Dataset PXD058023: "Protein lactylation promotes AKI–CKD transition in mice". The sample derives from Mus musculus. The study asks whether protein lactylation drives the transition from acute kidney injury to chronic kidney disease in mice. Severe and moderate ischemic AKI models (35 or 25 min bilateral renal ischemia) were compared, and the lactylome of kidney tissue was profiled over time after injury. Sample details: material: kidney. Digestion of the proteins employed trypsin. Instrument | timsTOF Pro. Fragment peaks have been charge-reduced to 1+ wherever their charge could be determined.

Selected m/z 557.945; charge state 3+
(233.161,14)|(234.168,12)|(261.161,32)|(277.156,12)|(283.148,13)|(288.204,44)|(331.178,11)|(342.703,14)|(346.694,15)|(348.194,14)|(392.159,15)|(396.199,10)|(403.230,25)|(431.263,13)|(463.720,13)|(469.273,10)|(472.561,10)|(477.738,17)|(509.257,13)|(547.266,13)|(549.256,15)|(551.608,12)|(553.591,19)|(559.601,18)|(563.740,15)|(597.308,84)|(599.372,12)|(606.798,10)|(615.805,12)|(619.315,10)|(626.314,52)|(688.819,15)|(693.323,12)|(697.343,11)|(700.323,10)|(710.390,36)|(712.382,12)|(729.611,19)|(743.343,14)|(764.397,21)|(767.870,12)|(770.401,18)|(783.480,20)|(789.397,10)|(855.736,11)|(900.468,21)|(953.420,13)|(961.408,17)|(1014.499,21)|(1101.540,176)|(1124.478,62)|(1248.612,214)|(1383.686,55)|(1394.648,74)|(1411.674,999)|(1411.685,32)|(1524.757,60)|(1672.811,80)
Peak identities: 288.204 -> y2, 403.230 -> y3, 597.308 -> y5, 710.390 -> y6, 900.468 -> y7, 1014.499 -> y8, 1101.540 -> y9, 1248.612 -> y10, 1411.674 -> y11, 1524.757 -> y12, 261.161 -> b2, 606.798 -> b9++, 346.694 -> y6-H2O++, 615.805 -> y10-H2O++, 1394.648 -> y11-NH3, 697.343 -> y11-H2O++, 233.161 -> a2, 277.156 -> internal LY, 392.159 -> internal SNW(kyn)
Sequences that fit: {"FLYFSNW(kyn)LHGDIR": 0.90}
Mods: oxidation to kynurenine on W7
Chemical formula: C80H110N20O20
Monoisotopic mass: 1670.8205 Da
Neutral mass: 1670.813 Da
Order not shown by the fragments: I12-R13